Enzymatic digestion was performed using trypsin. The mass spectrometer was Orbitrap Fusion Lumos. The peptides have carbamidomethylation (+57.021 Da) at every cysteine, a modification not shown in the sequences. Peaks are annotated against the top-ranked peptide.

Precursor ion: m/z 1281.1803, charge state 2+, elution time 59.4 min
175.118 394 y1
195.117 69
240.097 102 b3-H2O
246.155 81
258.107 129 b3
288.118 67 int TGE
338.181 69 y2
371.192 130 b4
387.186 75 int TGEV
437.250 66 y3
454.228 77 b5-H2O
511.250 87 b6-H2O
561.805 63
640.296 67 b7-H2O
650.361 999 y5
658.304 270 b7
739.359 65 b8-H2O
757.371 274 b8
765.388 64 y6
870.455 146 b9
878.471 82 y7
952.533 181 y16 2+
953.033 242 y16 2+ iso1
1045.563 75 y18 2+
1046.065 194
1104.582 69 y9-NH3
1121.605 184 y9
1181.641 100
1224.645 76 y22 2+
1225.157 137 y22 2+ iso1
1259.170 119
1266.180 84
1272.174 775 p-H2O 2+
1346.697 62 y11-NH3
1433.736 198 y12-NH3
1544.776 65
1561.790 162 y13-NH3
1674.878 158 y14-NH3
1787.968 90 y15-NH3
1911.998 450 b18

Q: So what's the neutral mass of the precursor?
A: Mass (neutral) 2560.346 Da, computed as (m/z − 1.00728) × 2.

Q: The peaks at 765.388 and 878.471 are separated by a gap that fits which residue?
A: Measured gap 113.083 versus residue mass 113.084: a match to leucine or isoleucine (L/I).

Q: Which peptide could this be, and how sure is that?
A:
1. [Acetyl]-ASGITGEVLLQSLESRLDNVVYR [90%]

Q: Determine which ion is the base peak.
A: The ion observed at m/z 650.361 is y5. It represents the last 5 residues (NVVYR), charge 1+.

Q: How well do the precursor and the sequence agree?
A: theoretical_mz=1281.1821; error=-1.4 ppm.

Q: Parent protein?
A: Small ribosomal subunit protein uS4 (rpsD, A0A0H5BM77), residues 78 to 100.

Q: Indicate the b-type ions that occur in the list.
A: b3, b4, b7, b8, b9 and b18.